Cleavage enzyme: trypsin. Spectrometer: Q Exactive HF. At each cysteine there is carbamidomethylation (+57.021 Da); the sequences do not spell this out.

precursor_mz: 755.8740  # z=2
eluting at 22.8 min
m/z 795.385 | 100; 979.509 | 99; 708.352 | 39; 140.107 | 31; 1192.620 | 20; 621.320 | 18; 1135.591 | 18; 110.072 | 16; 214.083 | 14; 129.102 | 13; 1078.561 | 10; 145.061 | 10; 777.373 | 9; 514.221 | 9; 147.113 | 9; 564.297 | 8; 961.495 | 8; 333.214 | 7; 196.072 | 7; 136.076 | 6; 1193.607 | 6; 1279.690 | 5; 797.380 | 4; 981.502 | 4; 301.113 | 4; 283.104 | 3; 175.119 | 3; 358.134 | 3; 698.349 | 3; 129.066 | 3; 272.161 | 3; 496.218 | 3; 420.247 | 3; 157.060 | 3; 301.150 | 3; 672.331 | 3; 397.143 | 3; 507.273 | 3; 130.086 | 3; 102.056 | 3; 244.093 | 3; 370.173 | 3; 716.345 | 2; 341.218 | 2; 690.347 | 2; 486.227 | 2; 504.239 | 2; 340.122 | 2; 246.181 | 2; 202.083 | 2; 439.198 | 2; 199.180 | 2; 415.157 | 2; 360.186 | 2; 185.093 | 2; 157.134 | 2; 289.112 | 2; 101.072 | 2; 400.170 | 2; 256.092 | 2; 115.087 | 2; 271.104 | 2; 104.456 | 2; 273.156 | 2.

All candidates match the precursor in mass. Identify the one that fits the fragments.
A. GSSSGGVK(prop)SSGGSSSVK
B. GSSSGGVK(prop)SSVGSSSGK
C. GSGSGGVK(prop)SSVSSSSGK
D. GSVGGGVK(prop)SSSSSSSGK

Option A.

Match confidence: probable, 90%
Ions assigned: 129.102 -> y1-H2O+ | 130.086 -> y1-NH3+ | 145.061 -> b2+ | 147.113 -> y1+ | 202.083 -> int(SGG) | 214.083 -> b3-H2O+ | 246.181 -> y2+ | 272.161 -> int(K(prop)S) | 289.112 -> int(SSGG) | 301.113 -> b4-H2O+ | 301.150 -> int(SGGV) | 333.214 -> y3+ | 341.218 -> int(GVK(prop)) | 358.134 -> b5-H2O+ | 415.157 -> b6-H2O+ | 420.247 -> y4+ | 507.273 -> y5+ | 514.221 -> b7-H2O+ | 564.297 -> y6+ | 621.320 -> y7+ | 690.347 -> y8-H2O+ | 698.349 -> b8-H2O+ | 708.352 -> y8+ | 777.373 -> y9-H2O+ | 795.385 -> y9+ | 961.495 -> y10-H2O+ | 979.509 -> y10+ | 1078.561 -> y11+ | 1135.591 -> y12+ | 1192.620 -> y13+